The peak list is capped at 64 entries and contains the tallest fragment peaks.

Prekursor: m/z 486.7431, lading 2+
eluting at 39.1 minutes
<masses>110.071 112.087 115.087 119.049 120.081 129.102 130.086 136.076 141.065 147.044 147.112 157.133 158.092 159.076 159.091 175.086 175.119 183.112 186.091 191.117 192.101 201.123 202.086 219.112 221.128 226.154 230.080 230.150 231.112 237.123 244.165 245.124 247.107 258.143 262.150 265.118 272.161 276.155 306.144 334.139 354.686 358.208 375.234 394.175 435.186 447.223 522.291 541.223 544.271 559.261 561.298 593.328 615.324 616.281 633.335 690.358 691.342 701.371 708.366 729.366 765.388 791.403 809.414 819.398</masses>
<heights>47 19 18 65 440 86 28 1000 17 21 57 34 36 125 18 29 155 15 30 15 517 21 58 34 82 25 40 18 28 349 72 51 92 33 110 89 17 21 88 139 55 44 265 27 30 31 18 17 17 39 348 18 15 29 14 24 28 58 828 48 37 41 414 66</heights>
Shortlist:
#1 YTFE(+57.02)LSR (0.75)
#2 something else (0.25)
Explained peaks:
- 112.09: imm R-NH3
- 120.08: imm F
- 136.08: imm Y
- 158.09: y1-NH3
- 175.12: y1
- 183.11: int. LS-H2O
- 201.12: int. LS
- 237.12: a2
- 245.12: y2-NH3
- 247.11: b2-H2O
- 262.15: y2
- 265.12: b2
- 306.14: int. FE(+57.02)-CO
- 334.14: int. FE(+57.02)
- 354.69: y5(2+)
- 358.21: y3-NH3
- 375.23: y3
- 394.18: b3-H2O
- 435.19: int. TFE(+57.02)
- 447.22: int. FE(+57.02)L
- 544.27: y4-NH3
- 561.30: y4
- 690.36: y5-H2O
- 691.34: y5-NH3
- 708.37: y5
- 791.40: y6-H2O
- 809.41: y6

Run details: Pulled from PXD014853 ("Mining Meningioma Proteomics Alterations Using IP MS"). Material from Homo sapiens was analysed. Tumor tissue lysate precleared on Protein G beads, immunoprecipitated with antibody-conjugated beads against ANXA2, complex separated by SDS-PAGE, trypsin digested; LC-MS/MS on Q Exactive Orbitrap, analyzed in Proteome Discoverer. Sample conditions: material: brain tumor tissue lysate; treatment: immunoprecipitation with anti-ANXA2 antibody; extract: ANXA2 immunoprecipitate, SDS-PAGE separated. Proteins were proteolysed with trypsin. Mass spectrometer Q Exactive, fragmentation HCD.